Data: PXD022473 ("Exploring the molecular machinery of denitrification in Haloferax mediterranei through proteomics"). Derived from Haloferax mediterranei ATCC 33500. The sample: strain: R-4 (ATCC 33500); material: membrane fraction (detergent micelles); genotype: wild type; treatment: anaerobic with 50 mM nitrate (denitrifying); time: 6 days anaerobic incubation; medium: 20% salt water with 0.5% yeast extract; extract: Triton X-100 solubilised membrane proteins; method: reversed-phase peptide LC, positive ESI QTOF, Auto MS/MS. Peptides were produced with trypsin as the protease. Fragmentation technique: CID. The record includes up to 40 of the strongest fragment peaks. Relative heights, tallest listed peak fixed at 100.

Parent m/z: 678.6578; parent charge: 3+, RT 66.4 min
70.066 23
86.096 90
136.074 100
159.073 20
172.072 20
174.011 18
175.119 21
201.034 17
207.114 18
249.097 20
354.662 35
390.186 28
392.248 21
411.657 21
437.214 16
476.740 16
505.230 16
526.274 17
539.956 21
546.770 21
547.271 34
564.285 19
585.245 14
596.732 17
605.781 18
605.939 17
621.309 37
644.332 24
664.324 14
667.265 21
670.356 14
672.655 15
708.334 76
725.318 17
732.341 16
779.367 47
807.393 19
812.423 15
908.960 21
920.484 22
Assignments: {"y1 +R": 175.12, "y4 +EM(+15.99)L": 564.29, "y5 +G": 621.31, "y6 +S": 708.33, "y7 +A": 779.37, "y7^2": 390.19, "b4": 437.21, "b8": 807.39, "b9 +L": 920.48, "b11^2 +GD": 546.77, "y6-64": 644.33, "y11-17^2": 605.78, "b2-18": 249.10, "p-18^3": 672.66, "Imm-L/I": 86.10, "Imm-Y": 136.07}
First choice: EHIGLAEGLGDYASGEM(+15.99)LR, probability 0.99
Modifications: oxidation on M17; Theoretical neutral mass: 2032.9524 Da; Precursor error: -0.4 ppm; Bond coverage: 9 of 18; From protein: DNA polymerase III subunit beta (dps, I3R581); Location: 134-152; Taxon: Haloferax mediterranei; Observed mass: 2032.952 Da; Stretches of unproven order: E1-G4, L5-G8, G10-D11, E16-L18